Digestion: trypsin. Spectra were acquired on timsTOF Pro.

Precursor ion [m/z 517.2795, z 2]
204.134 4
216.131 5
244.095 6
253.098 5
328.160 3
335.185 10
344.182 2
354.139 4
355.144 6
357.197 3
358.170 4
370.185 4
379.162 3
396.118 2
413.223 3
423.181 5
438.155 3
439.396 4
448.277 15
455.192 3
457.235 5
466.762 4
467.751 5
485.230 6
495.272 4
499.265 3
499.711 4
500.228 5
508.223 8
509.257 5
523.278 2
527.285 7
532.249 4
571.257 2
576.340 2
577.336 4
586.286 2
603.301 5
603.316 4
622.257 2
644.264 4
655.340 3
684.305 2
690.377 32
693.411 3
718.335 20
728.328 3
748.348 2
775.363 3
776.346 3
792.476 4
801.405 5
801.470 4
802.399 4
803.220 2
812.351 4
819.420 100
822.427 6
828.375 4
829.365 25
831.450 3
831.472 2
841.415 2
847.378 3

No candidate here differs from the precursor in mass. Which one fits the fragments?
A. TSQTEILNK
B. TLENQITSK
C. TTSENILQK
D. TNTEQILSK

The peptide is TLENQITSK (B). How many b and y ions match? 1 for A, 7 for B, 2 for C and 1 for D.

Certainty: near certain
Marked peaks: 216.131: y2-H2O, 244.095: int. EN, 344.182: b3, 448.277: y4, 466.762: y8(2+), 576.340: y5, 586.286: b5, 690.377: y6, 801.405: y7-H2O, 802.399: y7-NH3, 819.420: y7